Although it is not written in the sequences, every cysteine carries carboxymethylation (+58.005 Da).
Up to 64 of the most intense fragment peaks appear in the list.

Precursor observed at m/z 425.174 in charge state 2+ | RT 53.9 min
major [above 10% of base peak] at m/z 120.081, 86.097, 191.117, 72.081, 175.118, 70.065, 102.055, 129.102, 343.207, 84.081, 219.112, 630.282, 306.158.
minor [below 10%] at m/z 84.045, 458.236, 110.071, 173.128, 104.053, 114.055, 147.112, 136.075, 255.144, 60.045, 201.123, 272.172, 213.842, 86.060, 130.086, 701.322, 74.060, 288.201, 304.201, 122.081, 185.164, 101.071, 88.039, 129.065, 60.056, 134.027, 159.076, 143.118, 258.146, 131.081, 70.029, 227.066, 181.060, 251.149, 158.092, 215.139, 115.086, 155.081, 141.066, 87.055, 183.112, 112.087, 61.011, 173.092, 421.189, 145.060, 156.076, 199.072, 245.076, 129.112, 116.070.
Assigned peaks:
m/z 84.045: imm E-H2O
m/z 86.060: a1
m/z 88.039: imm D
m/z 102.055: imm E
m/z 104.053: imm M
m/z 112.087: imm R-NH3
m/z 114.055: b1
m/z 129.112: imm R
m/z 158.092: y1-NH3
m/z 175.118: y1
m/z 306.158: y2
m/z 421.189: y3
Suggested sequence: [+42.0106]-AEDADMR (90%)
Elemental formula: C32H52N10O15S
Theoretical neutral mass: 848.3334 Da
Explained intensity: 16%
Backbone bonds with an ion: 4 of 6
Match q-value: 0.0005
Measured neutral mass: 848.333 Da
Order not fixed by the main ion series: E2-A4

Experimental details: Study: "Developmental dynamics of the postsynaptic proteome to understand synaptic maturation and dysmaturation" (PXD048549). The study covers Callithrix jacchus and Mus musculus. Sample details: health: normal; time: adult; extract: postsynaptic density fraction. Proteins were proteolysed with trypsin. The instrument in this experiment was Q Exactive HF-X; ions were fragmented by HCD.